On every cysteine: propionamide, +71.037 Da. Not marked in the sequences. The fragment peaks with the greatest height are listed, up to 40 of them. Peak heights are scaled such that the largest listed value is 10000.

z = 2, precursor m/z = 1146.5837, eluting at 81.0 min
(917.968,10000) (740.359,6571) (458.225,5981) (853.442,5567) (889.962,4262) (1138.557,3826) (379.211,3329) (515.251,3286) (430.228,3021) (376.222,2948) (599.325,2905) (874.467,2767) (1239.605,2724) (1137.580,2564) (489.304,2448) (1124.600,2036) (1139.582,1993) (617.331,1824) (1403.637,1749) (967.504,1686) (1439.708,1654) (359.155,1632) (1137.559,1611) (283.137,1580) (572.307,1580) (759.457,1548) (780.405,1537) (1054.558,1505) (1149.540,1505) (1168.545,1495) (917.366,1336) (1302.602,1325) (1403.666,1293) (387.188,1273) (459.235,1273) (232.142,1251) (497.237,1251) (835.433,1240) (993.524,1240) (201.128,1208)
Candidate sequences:
- ATDAVGPQLSLANCYEVLSAAK (probable, 90%)
Formula: C99H162N26O34S | Intensity explained: 57% | Bonds covered: 9 of 21 | Observed mass: 2291.153 Da | Order not shown by the fragments: A1-A4, P7-Q8, S10-L11, N13-V17, S19-K22
Peak identities: y4 at 376.222 | y5 at 489.304 | y10 at 1168.545 | y11 at 1239.605 | y13 at 1439.708 | y17 2+ at 917.968 | y18 2+ at 967.504 | b4 at 359.155 | b5 at 458.225 | b6 at 515.251 | b8 at 740.359 | b9 at 853.442 | b12 at 1124.600 | b6-H2O at 497.237 | b9-H2O at 835.433 | a5 at 430.228 | p-H2O 2+ at 1137.580 | internal TDAV at 387.188

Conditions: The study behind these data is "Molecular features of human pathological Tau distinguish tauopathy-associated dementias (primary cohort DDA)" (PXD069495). The sample analysed here came from Homo sapiens. The sample: material: cerebral cortex; clinical group: Alzheimer disease; extract: sarkosyl-insoluble fraction. Protease: trypsin. Recorded on timsTOF Pro.